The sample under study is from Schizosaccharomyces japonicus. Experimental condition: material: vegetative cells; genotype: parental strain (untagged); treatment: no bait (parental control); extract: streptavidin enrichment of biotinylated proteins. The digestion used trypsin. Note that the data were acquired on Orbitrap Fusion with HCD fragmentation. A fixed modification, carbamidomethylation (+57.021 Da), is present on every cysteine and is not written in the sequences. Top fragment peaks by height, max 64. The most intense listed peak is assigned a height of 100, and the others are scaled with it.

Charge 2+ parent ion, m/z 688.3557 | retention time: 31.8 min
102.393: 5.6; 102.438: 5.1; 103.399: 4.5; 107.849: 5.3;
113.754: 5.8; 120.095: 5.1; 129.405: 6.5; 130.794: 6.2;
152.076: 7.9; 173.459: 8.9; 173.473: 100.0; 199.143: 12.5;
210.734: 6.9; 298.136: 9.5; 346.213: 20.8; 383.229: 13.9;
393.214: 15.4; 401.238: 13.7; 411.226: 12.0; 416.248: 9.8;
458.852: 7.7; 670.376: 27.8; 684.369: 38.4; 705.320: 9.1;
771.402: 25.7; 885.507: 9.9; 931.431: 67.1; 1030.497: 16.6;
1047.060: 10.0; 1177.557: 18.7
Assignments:
| m/z | ion |
|---|---|
| 416.25 | y4+ |
| 684.37 | y7+ |
| 771.40 | y8+ |
| 931.43 | y9+ |
| 1030.50 | y10+ |
| 1177.56 | y11+ |
| 199.14 | b2+ |
| 346.21 | b3+ |
What it could be:
1. VVFVCSPGNPTAK - 99%
PTMs: only the fixed ones; Elemental formula: C61H98N16O18S; Monoisotopic mass: 1374.6966 Da; Precursor mass error: +0.2 ppm; Bonds covered: 6 of 12; Stretches of unproven order: P7-N9, P10-K13